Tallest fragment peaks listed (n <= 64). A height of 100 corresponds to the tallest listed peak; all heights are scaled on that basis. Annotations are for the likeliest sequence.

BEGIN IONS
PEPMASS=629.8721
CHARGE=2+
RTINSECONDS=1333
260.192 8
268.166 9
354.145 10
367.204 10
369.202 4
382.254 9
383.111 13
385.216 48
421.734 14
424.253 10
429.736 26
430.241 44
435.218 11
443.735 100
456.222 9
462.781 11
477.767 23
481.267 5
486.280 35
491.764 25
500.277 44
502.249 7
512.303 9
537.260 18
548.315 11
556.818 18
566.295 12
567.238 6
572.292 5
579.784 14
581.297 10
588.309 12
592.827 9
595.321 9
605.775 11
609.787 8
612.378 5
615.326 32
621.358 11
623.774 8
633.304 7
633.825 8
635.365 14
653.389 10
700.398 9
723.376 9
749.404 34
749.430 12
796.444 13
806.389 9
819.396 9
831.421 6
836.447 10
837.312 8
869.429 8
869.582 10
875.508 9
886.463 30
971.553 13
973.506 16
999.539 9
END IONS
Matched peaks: b3 +RLD at 385.216, b5 +LH at 635.365, b6 +N at 749.404, b7 +H at 886.463, b7 2+ at 443.735, b8 +I at 999.539, b8 2+ at 500.277, b9 2+ +L at 556.818, b3-H2O at 367.204, b7-NH3 at 869.429, b7-NH3 2+ at 435.218, b8-NH3 2+ at 491.764, a8 at 971.553, precursor-NH3 2+ at 621.358, internal LHNH at 502.249
Assignment: RLDLHNHILK (0.95)
Molecular formula: C56H95N19O14 | Calculated monoisotopic mass: 1257.7306 Da | Precursor mass error: -0.7 ppm | Matched intensity: 41% | Bonds covered: 6 of 9 | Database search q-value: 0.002 | Observed mass: 1257.730 Da

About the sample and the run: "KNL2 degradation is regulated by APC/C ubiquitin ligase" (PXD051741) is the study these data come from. The biological source of the sample is Arabidopsis thaliana. Sample conditions: extract: IgG bead affinity purification, in-gel tryptic digest. Peptides were produced with trypsin as the protease. The spectra were recorded on maXis.